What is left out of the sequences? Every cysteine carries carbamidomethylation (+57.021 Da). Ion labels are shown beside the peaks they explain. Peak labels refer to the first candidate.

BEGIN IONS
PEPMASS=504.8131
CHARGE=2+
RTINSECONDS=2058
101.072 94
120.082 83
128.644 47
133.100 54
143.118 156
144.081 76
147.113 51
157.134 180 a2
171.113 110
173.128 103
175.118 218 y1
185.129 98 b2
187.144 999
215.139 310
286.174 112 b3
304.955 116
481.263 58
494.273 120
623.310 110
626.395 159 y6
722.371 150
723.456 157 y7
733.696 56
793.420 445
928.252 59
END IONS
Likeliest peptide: ALTPPALVAR - highly likely
PTMs: none; Molecular formula: C46H81N13O12; Monoisotopic mass: 1007.6128 Da; Error: -1.1 ppm; Explained intensity: 22%; From protein: 2-C-methyl-D-erythritol 4-phosphate cytidylyltransferase (ispD, P9WKG9)

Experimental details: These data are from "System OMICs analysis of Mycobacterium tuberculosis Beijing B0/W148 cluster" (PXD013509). organism=Mycobacterium tuberculosis. The peptides come from proteins digested with trypsin. The mass spectrometer used for acquisition was Q Exactive.